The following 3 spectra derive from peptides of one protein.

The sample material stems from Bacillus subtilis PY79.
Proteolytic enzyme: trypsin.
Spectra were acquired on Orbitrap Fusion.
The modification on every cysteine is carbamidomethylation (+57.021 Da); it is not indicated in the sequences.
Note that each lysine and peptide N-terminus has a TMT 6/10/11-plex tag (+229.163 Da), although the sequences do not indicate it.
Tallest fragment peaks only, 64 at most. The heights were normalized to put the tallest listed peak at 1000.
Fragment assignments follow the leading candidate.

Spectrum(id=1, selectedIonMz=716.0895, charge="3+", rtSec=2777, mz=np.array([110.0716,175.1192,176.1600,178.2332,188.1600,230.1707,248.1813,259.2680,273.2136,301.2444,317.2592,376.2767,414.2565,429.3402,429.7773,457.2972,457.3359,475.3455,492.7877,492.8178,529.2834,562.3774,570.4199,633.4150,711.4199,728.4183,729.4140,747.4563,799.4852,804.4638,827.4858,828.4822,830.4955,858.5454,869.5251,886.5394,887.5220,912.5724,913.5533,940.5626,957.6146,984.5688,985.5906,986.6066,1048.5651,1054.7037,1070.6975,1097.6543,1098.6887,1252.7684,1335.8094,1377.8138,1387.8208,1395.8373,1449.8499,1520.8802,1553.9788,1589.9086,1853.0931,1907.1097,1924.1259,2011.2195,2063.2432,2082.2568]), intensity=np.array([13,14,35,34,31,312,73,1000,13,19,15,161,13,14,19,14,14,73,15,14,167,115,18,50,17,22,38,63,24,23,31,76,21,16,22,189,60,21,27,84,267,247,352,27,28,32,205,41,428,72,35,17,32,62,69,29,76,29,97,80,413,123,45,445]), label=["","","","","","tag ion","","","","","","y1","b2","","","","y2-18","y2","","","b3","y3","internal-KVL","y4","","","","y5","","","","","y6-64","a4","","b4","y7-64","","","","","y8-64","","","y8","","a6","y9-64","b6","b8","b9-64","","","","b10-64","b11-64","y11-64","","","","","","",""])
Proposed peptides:
#1 PSDKVLPGM[Oxidation]NASVK (98%)

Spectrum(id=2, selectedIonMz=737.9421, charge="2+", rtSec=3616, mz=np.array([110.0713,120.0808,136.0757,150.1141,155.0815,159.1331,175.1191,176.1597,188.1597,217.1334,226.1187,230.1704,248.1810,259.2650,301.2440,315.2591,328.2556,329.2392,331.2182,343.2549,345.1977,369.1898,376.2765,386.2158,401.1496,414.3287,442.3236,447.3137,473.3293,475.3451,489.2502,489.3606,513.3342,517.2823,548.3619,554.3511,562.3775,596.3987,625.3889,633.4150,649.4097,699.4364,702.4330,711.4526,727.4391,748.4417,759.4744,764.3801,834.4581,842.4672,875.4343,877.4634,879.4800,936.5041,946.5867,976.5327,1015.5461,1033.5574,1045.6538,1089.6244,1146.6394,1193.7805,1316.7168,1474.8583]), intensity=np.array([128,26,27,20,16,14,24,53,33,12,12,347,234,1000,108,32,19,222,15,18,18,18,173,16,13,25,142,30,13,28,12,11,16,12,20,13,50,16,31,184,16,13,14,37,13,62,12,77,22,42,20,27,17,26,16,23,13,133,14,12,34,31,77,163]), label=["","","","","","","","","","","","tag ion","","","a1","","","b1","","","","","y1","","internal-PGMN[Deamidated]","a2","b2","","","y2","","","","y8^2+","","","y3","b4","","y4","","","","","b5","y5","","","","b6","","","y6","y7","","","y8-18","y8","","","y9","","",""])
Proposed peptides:
#1 VLPGMN[Deamidated]ASVK (99%)

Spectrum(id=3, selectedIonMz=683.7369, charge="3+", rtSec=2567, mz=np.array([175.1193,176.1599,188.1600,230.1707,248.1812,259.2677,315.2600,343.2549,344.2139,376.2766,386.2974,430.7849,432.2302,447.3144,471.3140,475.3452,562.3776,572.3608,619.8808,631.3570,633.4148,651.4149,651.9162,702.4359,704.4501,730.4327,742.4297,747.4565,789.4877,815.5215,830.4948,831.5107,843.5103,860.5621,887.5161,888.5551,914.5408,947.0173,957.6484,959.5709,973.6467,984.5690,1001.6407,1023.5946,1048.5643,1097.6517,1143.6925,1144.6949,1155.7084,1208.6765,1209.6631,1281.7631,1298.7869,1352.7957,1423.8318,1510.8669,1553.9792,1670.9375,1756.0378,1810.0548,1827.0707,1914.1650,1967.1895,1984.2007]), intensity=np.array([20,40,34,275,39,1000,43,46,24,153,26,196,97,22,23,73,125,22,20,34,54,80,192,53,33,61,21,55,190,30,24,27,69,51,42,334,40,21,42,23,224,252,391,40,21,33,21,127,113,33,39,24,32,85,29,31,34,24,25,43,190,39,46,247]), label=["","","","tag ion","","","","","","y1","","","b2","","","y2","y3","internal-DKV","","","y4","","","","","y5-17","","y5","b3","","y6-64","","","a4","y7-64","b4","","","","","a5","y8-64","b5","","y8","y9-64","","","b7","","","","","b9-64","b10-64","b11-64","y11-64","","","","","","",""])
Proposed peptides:
#1 SDKVLPGM[Oxidation]NASVK (95%)

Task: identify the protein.
Putative efflux system component YhbJ (yhbJ, O31593).

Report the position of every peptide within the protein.
PSDKVLPGMNASVK (205-218), SDKVLPGMNASVK (206-218), VLPGMNASVK (209-218).

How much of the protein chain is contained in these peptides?
They cover 6% of the protein, 14 of its 221 residues.